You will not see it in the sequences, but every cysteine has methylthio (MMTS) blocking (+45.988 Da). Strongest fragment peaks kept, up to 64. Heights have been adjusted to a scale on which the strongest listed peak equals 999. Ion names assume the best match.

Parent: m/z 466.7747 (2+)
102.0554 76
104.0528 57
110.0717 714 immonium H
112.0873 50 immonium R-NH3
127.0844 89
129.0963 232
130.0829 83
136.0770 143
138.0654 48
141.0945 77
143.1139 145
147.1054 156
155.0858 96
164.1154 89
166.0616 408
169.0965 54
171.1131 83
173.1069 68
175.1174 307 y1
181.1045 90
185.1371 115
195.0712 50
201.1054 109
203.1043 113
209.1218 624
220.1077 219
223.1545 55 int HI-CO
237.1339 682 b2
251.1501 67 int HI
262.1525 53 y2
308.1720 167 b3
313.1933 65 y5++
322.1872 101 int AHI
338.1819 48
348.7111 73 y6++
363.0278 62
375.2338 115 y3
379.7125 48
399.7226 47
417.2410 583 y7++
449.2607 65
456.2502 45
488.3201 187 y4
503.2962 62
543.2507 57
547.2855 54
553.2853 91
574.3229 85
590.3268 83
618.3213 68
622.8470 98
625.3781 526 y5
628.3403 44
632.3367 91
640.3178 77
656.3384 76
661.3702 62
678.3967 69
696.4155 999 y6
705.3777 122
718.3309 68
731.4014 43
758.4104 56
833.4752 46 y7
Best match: VHAHILSR (99%)
Precursor error: -0.4 ppm
Intensity explained: 50%
Bond coverage: 7 of 7
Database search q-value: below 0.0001
Protein match: EH domain containing 2 (LOC107049991, A0A1D5PH79)
Location: 304-311
Measured neutral mass: 931.535 Da
Residues whose order the peaks leave open: none

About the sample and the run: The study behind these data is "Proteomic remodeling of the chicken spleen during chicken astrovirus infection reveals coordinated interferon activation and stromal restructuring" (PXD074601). In terms of species, the sample is from Gallus gallus. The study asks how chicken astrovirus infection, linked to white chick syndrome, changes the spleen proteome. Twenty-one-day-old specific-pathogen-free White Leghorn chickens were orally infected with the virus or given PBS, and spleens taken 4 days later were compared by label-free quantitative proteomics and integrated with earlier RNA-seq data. Sample details: strain: specific-pathogen-free White Leghorn; material: spleen; time: 4 days post-infection. The proteins had been digested by trypsin. Instrument of acquisition: Q Exactive.